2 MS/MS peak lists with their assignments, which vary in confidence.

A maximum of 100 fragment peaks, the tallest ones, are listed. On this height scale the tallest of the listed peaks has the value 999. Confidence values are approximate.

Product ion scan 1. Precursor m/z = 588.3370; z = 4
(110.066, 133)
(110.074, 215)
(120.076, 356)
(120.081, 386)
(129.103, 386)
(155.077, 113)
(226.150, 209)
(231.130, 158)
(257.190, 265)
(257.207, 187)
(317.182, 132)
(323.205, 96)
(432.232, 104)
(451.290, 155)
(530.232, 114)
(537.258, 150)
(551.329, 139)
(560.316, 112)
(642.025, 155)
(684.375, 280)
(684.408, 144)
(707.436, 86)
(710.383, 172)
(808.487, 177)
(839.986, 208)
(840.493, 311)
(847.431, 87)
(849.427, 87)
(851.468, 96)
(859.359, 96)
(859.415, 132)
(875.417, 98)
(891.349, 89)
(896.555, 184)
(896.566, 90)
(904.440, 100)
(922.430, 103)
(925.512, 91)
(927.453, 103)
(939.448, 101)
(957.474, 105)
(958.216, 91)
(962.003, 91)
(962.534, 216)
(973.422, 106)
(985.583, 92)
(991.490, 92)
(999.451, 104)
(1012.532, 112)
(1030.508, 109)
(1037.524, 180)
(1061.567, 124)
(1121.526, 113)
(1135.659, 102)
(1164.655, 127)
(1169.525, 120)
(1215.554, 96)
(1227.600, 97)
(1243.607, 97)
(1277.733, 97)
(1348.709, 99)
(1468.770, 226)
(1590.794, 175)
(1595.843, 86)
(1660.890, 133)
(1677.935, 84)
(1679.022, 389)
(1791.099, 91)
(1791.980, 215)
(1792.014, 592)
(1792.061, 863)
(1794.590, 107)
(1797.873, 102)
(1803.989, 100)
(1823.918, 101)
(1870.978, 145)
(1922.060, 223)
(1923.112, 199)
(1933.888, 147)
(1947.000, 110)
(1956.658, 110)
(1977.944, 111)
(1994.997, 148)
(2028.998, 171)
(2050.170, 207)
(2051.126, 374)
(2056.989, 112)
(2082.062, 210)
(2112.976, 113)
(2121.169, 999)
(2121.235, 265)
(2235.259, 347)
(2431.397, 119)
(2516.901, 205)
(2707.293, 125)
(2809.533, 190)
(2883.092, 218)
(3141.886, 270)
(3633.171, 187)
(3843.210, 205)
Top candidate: KPPKPVSKM[Oxidation]RMATPLLMQALP 0.50; alternatively KPPKPVSKMRM[Oxidation]ATPLLMQALP 0.45
These differ only in where the modification sits.
Identified fragments for the first candidate:
- 226.150: b2
- 323.205: b3
- 451.290: b4
- 684.375: b12^2
- 1468.770: b13
- 839.986: b15^2
- 560.316: b15^3
- 1792.014: b16
- 896.555: b16^2
- 1923.112: b17
- 962.003: b17^2
- 2051.126: b18
- 1061.567: b19^2
- 2235.259: b20
- 1037.524: y10-NH3
- 1660.890: b15-H2O
- 840.493: b15^2 13C

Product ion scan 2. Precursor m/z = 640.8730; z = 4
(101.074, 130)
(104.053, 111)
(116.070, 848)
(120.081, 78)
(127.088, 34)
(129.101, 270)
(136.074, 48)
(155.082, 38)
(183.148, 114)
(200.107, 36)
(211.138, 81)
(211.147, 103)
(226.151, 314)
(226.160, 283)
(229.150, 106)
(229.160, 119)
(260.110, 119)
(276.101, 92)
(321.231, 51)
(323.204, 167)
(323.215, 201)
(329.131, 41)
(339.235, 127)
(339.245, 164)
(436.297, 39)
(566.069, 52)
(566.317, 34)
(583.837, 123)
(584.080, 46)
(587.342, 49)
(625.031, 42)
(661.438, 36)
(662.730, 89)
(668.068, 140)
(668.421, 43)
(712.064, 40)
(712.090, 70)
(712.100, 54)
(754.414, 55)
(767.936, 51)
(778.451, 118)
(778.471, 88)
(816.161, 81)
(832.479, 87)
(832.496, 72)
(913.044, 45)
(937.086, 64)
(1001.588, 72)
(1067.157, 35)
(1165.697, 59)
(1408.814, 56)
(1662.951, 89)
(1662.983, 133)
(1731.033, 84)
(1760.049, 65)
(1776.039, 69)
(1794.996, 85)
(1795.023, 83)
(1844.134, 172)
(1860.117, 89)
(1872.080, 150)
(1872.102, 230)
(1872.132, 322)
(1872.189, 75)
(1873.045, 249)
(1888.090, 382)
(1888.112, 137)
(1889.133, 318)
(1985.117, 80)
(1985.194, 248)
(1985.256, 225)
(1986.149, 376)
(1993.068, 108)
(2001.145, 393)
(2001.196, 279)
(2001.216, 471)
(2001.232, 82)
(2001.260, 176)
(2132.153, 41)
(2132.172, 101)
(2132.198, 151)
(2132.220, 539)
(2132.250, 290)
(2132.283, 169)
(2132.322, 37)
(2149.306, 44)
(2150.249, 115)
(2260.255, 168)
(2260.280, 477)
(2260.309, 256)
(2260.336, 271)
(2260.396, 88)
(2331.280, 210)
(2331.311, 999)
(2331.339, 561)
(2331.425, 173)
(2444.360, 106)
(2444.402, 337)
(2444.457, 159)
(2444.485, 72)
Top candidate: LPKPPKPVSKMRMATPLLM[Oxidation]QALP 0.45; alternatively LPKPPKPVSKM[Oxidation]RMATPLLMQALP 0.25; alternatively LPKPPKPVSKMRM[Oxidation]ATPLLMQALP 0.25
These differ only in where the modification sits.
Identified fragments for the first candidate:
- 116.070: y1
- 229.150: y2
- 211.147: b2
- 339.235: b3
- 436.297: b4
- 661.438: b6
- 1662.951: b15
- 1760.049: b16
- 587.342: b16^3
- 1873.045: b17
- 937.086: b17^2
- 625.031: b17^3
- 1986.149: b18
- 662.730: b18^3
- 754.414: b20^3
- 321.231: b3-H2O
- 183.148: a2
- 104.053: imm. M

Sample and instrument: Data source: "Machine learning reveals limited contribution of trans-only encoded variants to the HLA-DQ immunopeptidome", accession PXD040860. Species sampled: Homo sapiens. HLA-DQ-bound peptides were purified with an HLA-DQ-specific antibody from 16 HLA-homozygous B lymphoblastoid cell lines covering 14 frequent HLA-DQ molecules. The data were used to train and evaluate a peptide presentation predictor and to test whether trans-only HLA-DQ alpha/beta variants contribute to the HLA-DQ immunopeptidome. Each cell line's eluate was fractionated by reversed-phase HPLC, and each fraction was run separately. Recorded for this sample: run type: fraction series; strain: IHW09075; material: HLA-homozygous B lymphoblastoid cells; medium: RPMI with 15% fetal bovine serum and sodium pyruvate; extract: HLA-DQ-bound peptides (SPVL3 antibody affinity eluate); fraction: RP-HPLC fraction 23. Measurement was carried out with no protease digestion. Instrument used: TripleTOF 5600.